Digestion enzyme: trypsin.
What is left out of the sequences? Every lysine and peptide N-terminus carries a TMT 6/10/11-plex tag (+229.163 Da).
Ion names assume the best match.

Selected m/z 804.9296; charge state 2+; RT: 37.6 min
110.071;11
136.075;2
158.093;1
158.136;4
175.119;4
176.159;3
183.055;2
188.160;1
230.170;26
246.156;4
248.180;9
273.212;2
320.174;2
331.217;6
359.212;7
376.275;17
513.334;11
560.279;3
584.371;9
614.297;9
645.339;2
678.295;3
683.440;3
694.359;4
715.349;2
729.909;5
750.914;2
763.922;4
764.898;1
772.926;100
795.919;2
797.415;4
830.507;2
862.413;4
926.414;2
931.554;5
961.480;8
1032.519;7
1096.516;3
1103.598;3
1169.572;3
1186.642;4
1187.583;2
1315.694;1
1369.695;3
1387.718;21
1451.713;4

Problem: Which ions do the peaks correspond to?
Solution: 376.275 -> y1, 513.334 -> y2, 584.371 -> y3, 683.440 -> y4, 830.507 -> y5, 931.554 -> y6, 1103.598 -> y8, 359.212 -> b1, 678.295 -> b4, 926.414 -> b6, 1096.516 -> b8, 1186.642 -> y9-CH4SO, 614.297 -> b4-CH4SO, 715.349 -> b5-CH4SO, 862.413 -> b6-CH4SO, 961.480 -> b7-CH4SO, 1032.519 -> b8-CH4SO, 1169.572 -> b9-CH4SO, 331.217 -> a1, 772.926 -> prec-CH4SO++, 795.919 -> prec-H2O++, 110.071 -> immonium H, 230.170 -> cleaved tag

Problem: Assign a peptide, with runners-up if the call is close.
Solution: EM(+15.99)GDTFVAHK
Estimated confidence: confident
Competing matches: none in contention